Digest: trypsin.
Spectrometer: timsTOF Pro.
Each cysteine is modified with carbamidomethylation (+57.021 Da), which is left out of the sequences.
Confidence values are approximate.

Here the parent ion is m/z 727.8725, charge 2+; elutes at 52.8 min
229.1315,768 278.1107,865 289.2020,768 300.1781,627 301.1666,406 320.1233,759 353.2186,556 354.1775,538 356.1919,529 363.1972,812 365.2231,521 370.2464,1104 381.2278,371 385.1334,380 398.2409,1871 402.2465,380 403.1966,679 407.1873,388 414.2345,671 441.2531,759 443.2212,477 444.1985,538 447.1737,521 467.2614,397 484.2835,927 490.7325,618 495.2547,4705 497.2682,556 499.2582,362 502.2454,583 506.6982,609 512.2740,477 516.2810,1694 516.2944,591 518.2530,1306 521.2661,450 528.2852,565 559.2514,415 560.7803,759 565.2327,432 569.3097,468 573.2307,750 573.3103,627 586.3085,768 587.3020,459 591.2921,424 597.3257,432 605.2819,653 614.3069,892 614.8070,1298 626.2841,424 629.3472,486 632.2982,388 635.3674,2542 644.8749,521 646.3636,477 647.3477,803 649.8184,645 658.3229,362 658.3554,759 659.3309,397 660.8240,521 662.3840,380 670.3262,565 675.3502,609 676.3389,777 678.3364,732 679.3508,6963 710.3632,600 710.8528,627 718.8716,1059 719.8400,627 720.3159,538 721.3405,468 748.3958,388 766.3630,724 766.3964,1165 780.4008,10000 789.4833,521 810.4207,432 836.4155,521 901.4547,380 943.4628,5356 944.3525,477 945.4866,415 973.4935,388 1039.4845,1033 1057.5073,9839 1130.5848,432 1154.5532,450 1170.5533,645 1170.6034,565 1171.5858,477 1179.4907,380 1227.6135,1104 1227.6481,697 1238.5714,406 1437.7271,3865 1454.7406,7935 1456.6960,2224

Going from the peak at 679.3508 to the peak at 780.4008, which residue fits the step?
Gap of 101.0500 observed, consistent with residue mass 101.0477 for threonine (T).

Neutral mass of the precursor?
1453.730 Da, calculated as (m/z − 1.00728) × 2.

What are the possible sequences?
VGAGLNYTYNNLR [very high, 99%]

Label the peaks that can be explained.
m/z 356.19: internal AGLN
m/z 370.25: a5
m/z 398.24: b5
m/z 402.25: y3
m/z 495.25: b6-NH3
m/z 499.26: y4-NH3
m/z 512.27: b6
m/z 516.29: y4
m/z 614.31: y10++
m/z 614.81: y10++ isotope
m/z 647.35: a7
m/z 649.82: y11++
m/z 658.32: b7-NH3
m/z 675.35: b7
m/z 678.34: y12++
m/z 679.35: y5
m/z 718.87: prec-H2O++
m/z 780.40: y6
m/z 943.46: y7
m/z 1039.48: y8-H2O
m/z 1057.51: y8
m/z 1170.60: y9
m/z 1227.61: y10
m/z 1454.74: prec

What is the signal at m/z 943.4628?
The peak at m/z 943.4628 comes from y7, that is, the last 7 residues (YTYNNLR), charge 1+.

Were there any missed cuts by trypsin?
There are none.